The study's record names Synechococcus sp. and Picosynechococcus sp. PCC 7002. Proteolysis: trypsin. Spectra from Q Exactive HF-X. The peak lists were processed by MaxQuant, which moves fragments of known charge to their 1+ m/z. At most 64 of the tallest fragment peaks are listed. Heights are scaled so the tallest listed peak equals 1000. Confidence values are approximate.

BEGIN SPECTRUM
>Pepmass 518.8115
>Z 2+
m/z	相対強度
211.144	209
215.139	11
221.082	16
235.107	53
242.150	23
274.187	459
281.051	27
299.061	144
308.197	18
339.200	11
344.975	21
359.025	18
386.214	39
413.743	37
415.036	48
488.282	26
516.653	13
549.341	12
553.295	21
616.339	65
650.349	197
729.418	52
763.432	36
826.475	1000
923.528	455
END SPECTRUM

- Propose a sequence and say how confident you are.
  LPPLQVDVR
Assignment confidence: 0.99

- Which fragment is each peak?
  274.19,y2
488.28,y4
616.34,y5
729.42,y6
826.48,y7
413.74,y7++
923.53,y8
211.14,b2
308.20,b3
549.34,b5
763.43,b7
242.15,internal LQ
339.20,internal PLQ
553.30,internal PLQVD
650.35,internal PPLQVD

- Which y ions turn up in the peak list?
  y2, y4, y5, y6, y7 and y8.

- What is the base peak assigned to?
  m/z 826.475: y7, the last 7 residues (PLQVDVR), charge 1+.